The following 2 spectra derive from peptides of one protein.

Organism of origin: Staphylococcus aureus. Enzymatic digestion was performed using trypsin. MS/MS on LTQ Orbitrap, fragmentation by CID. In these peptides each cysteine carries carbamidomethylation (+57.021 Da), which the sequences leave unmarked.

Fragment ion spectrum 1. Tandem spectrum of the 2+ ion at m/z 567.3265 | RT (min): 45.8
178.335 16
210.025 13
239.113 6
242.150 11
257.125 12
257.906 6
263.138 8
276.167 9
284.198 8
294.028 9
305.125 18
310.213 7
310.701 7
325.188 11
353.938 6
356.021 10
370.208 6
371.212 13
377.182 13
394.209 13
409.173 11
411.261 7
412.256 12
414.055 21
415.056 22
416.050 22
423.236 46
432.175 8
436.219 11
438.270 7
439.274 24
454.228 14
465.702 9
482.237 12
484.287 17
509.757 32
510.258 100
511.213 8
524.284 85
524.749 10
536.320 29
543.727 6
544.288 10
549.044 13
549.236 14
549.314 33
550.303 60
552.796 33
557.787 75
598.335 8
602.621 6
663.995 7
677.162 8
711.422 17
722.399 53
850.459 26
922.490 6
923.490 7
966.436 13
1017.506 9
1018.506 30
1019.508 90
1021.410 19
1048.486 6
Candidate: IGLQWIFTR 99%
Ion assignments: [(276.167, "y2"), (423.236, "y3"), (536.320, "y4"), (722.399, "y5"), (850.459, "y6"), (284.198, "b3"), (412.256, "b4"), (598.335, "b5"), (711.422, "b6")]

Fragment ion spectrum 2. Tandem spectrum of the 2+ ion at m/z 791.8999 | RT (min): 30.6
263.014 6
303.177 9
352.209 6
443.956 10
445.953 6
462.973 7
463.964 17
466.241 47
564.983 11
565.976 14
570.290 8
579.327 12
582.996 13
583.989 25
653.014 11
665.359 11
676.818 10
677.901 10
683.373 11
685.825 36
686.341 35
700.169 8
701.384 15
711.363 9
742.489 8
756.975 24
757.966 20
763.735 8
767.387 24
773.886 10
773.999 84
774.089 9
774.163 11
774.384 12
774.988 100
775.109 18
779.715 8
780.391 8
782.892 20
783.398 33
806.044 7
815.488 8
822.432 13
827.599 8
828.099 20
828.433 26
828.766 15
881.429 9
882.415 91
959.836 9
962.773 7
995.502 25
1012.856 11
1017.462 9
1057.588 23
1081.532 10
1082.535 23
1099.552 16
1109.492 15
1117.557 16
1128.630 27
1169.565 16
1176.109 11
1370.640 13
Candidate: VLGGSSSIN(deam)GMIYQR 99%
Ion assignments: [(303.177, "y2"), (466.241, "y3"), (579.327, "y4"), (767.387, "y6"), (882.415, "y7"), (995.502, "y8"), (1082.535, "y9"), (1169.565, "y10"), (1370.640, "y13"), (685.825, "y13(2+)"), (701.384, "b8"), (1117.557, "b12"), (676.818, "y13-H2O(2+)"), (570.290, "b7-H2O"), (683.373, "b8-H2O"), (1099.552, "b12-H2O"), (782.892, "precursor-H2O(2+)"), (783.398, "precursor-H2O(2+) M+1")]

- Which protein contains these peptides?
  Oxygen-dependent choline dehydrogenase (betA, P60336).

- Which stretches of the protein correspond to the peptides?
  VLGGSSSINGMIYQR (89-103), IGLQWIFTR (328-336).

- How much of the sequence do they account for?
  24 of its 569 residues (4%).